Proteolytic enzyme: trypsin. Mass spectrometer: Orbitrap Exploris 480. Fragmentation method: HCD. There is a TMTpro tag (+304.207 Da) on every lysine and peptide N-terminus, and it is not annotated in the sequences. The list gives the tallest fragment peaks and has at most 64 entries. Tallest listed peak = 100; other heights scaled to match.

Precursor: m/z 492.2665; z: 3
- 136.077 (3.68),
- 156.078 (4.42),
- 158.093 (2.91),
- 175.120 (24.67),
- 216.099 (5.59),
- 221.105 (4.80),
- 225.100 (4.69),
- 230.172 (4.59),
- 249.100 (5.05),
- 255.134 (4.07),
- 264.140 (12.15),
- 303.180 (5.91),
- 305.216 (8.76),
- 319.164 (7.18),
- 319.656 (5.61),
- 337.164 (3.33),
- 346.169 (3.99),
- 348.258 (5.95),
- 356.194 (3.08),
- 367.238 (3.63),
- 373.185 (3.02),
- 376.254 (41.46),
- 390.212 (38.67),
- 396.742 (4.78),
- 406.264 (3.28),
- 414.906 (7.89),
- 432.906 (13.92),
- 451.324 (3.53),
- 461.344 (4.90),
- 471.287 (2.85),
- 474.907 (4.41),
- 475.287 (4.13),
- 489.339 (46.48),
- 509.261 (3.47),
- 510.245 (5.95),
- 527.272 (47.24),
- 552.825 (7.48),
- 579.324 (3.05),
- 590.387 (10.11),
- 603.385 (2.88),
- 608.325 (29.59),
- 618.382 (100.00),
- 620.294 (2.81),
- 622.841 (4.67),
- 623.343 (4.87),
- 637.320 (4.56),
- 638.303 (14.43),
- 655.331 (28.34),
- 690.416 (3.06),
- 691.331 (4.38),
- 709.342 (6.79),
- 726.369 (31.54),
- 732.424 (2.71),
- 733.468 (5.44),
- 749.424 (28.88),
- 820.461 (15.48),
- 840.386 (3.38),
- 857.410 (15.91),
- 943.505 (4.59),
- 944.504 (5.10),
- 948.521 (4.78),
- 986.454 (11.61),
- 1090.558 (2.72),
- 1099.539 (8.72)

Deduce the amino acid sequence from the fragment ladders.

A neutral mass of 1473.778 Da follows from the precursor at m/z 492.2665 with charge 3+.

Reading from the C-terminal end, the y series starts at water plus a proton (19.018):
y1 175.120: +156.102 = R
y2 303.180: +128.060 = Q
y3 390.212: +87.032 = S
y4 527.272: +137.060 = H
y5 655.331: +128.059 = Q
y6 726.369: +71.038 = A
y7 857.410: +131.041 = M
y8 986.454: +129.044 = E
y9 1099.539: +113.085 = L/I
Last y ion to MH+: 375.25 = A with the terminal +304.21

Reading from the N-terminal end, the b series starts at a proton (1.007):
b1 376.254: +375.247 = A with the terminal +304.21
b2 489.339: +113.085 = L/I
b3 618.382: +129.043 = E
b4 749.424: +131.042 = M
b5 820.461: +71.037 = A
b6 948.521: +128.060 = Q

The spectrum is assigned to ALEMAQHSQR, calculated mass 1473.768 Da. The mass differences alone cannot distinguish L from I.

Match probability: 99%
Explained peaks: 158.093 = y1-NH3, 175.120 = y1, 216.099 = internal-SQ, 225.100 = internal-HS, 255.134 = y4-H2O++, 264.140 = y4++, 303.180 = y2, 305.216 = cleaved tag, 319.164 = y5-H2O++, 319.656 = y5-NH3++, 337.164 = internal-AQH, 348.258 = a1, 373.185 = y3-NH3, 376.254 = b1, 390.212 = y3, 461.344 = a2, 489.339 = b2, 509.261 = y4-H2O, 510.245 = y4-NH3, 527.272 = y4, 590.387 = a3, 618.382 = b3, 637.320 = y5-H2O, 638.303 = y5-NH3, 655.331 = y5, 709.342 = y6-NH3, 726.369 = y6, 749.424 = b4, 820.461 = b5, 840.386 = y7-NH3, 857.410 = y7, 948.521 = b6, 986.454 = y8, 1099.539 = y9